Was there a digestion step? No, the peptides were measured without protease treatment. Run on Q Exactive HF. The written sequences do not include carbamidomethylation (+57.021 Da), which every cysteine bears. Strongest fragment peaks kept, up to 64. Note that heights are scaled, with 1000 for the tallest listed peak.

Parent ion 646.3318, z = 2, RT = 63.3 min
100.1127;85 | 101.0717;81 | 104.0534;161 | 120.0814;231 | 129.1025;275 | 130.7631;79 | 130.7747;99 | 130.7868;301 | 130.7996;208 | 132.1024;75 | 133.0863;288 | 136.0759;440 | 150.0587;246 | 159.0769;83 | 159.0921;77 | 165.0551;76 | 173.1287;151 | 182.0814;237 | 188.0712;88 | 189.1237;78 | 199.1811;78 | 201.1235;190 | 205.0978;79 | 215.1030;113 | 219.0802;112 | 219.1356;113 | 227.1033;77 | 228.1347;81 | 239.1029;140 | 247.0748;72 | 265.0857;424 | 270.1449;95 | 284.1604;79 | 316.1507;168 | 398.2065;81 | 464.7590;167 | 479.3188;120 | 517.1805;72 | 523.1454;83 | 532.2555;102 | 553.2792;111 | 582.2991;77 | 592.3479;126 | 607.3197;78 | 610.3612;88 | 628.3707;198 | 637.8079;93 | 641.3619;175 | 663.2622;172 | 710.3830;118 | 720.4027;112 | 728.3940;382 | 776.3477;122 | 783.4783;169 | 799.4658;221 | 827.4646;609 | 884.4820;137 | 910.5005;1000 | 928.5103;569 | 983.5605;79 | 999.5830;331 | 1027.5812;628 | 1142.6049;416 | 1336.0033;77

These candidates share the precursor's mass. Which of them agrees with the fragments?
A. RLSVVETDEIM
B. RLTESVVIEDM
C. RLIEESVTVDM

It is C, RLIEESVTVDM. How many b and y ions match? 2 for A, 4 for B and 9 for C.

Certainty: 99%
Annotation: Imm-M (104.0534), y1 (150.0587), internal VT-CO (173.1287), internal VT (201.1235), internal VD (215.1030), y2-H2O (247.0748), y2 (265.0857), internal ESV (316.1507), b8²⁺ (464.7590), b5 (641.3619), b6-H2O (710.3830), b6 (728.3940), a7 (799.4658), b7 (827.4646), b8-H2O (910.5005), b8 (928.5103), a9 (999.5830), b9 (1027.5812), b10 (1142.6049)